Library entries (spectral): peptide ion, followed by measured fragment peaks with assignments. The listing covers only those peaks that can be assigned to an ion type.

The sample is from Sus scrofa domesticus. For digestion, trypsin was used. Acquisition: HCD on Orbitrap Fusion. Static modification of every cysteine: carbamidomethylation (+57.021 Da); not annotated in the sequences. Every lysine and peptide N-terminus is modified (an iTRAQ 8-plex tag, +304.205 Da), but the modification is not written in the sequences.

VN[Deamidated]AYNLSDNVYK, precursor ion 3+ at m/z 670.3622
136.076 = 743 = imm(Y)
200.139 = 75 = int(NL-CO)
228.135 = 74 = int(NL)
230.077 = 103 = int(DN)
278.114 = 142 = int(YN)
317.110 = 70 = int(SDN)
376.288 = 69 = a1
404.276 = 557 = b1
451.314 = 953 = y1
519.303 = 756 = b2
562.348 = 139 = a3
590.341 = 887 = b3
614.377 = 1000 = y2
713.448 = 87 = y3
725.412 = 135 = a4
753.404 = 504 = b4
827.492 = 56 = y4
839.455 = 88 = a5
867.447 = 972 = b5
980.527 = 151 = b6
1182.592 = 95 = b8
1296.634 = 74 = b9
Confidence: near certain, 99%

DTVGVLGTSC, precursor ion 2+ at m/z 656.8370
133.043 = 145 = imm(C(cam))
157.097 = 25 = int(VG)
171.113 = 31 = int(LG)
179.049 = 893 = y1
248.070 = 136 = y2-H2O
266.081 = 663 = y2
349.118 = 25 = y3-H2O
367.129 = 37 = y3
406.140 = 91 = y4-H2O
420.235 = 442 = b1
493.287 = 51 = a2
503.273 = 107 = b2-H2O
519.221 = 29 = y5-H2O
521.283 = 259 = b2
592.357 = 89 = a3
602.340 = 75 = b3-H2O
620.351 = 229 = b3
659.363 = 61 = b4-H2O
677.373 = 1000 = b4
748.447 = 271 = a5
758.429 = 45 = b5-H2O
776.441 = 662 = b5
861.534 = 30 = a6
889.526 = 146 = b6
946.545 = 96 = b7
1029.587 = 33 = b8-H2O
Confidence: near certain, 99%

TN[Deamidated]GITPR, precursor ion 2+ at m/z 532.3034
158.093 = 67 = y1-NH3
175.119 = 199 = y1
255.145 = 527 = y2-NH3
272.172 = 230 = y2
356.193 = 106 = y3-NH3
373.219 = 85 = y3
406.256 = 73 = b1
503.273 = 49 = b2-H2O
521.283 = 336 = b2
523.298 = 133 = prec-H2O(2+)
543.326 = 1000 = y5
560.293 = 32 = b3-H2O
578.304 = 259 = b3
641.326 = 30 = y6-NH3
658.353 = 156 = y6
663.393 = 119 = a4
691.388 = 158 = b4
774.426 = 61 = b5-H2O
792.436 = 65 = b5
Confidence: near certain, 99%